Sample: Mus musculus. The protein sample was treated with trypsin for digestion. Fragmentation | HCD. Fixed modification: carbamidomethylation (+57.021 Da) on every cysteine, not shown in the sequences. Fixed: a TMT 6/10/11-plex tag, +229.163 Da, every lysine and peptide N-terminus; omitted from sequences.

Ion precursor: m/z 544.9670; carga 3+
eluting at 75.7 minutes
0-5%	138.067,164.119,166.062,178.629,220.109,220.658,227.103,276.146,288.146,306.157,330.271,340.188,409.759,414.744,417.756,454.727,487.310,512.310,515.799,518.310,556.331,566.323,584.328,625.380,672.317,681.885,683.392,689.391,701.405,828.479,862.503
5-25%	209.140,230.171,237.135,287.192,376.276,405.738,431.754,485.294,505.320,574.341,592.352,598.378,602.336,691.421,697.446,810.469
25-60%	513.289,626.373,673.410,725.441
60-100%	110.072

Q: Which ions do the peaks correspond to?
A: y1 +K at 376.276 | y2 +E at 505.320 | y3 +S[Phospho] at 672.317 | y5 2+ +HV at 454.727 | b1 +G at 287.192 | b3 +PE at 513.289 | b4 +L at 626.373 | b5 +V at 725.441 | b6 +H at 862.503 | b6 2+ at 431.754 | y2-H2O at 487.310 | y3-H3PO4 at 574.341 | y4-H3PO4 at 673.410 | y5-H3PO4 at 810.469 | y5-H3PO4 2+ at 405.738 | b8-H3PO4 2+ at 515.799 | a3 at 485.294 | a4 at 598.378 | a5 at 697.446 | p-H3PO4 3+ at 512.310 | int(VH-CO) at 209.140 | int(PE) at 227.103 | int(VH) at 237.135 | int(PEL) at 340.188 | immonium H at 110.072 | cleaved tag at 230.171

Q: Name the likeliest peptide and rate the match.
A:
* GPELVHVS[Phospho]EK (0.99)